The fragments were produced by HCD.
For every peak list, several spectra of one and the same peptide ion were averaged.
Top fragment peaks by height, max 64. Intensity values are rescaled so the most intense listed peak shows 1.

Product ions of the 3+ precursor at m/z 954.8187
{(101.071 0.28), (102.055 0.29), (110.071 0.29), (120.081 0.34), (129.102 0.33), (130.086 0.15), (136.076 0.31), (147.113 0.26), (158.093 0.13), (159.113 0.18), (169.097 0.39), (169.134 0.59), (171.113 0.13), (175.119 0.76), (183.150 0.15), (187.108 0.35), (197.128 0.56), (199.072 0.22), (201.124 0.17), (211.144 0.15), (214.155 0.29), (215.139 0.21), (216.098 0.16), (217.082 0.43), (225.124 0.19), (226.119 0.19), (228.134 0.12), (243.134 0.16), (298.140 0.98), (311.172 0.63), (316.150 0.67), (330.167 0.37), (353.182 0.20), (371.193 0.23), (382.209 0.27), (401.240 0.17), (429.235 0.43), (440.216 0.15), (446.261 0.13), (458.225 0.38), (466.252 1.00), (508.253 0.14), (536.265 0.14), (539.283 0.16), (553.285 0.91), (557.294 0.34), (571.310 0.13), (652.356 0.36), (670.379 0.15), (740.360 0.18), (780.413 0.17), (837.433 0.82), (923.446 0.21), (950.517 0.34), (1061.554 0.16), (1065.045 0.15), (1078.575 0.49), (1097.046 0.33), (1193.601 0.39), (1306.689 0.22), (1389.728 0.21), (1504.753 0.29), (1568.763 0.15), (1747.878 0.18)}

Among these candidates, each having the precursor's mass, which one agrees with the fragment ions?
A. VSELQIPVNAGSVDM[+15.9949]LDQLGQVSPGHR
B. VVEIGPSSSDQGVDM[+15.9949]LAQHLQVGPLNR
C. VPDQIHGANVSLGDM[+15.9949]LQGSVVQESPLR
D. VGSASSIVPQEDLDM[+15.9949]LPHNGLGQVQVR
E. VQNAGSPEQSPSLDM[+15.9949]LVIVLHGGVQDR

A

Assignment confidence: 99%
Ions assigned: {"101.071": "immonium Q", "102.055": "immonium E", "110.071": "immonium H", "158.093": "y1-NH3", "159.113": "a2", "169.097": "b2-H2O", "169.134": "internal-PV-CO", "171.113": "internal-LG", "175.119": "y1", "183.150": "internal-IP-CO", "187.108": "b2", "197.128": "internal-PV", "199.072": "internal-SE-H2O", "211.144": "internal-IP", "215.139": "internal-EL-CO", "216.098": "internal-AGS", "217.082": "internal-SE", "225.124": "internal-EL-H2O", "228.134": "internal-QV", "243.134": "internal-EL", "298.140": "b3-H2O", "311.172": "internal-PVN", "316.150": "b3", "330.167": "internal-SEL", "353.182": "internal-ELQ-H2O", "371.193": "internal-ELQ", "382.209": "internal-PVNA", "401.240": "a4", "429.235": "b4", "458.225": "internal-SELQ", "466.252": "y4", "539.283": "b5-H2O", "553.285": "y5", "557.294": "b5", "652.356": "y6", "670.379": "b6", "780.413": "y7", "837.433": "y8", "950.517": "y9", "1061.554": "y10-NH3", "1065.045": "y21-CH4SO++", "1078.575": "y10", "1097.046": "y21++", "1193.601": "y11", "1306.689": "y12", "1389.728": "y13-CH4SO", "1504.753": "y14-CH4SO", "1568.763": "y14", "1747.878": "y17-CH4SO"}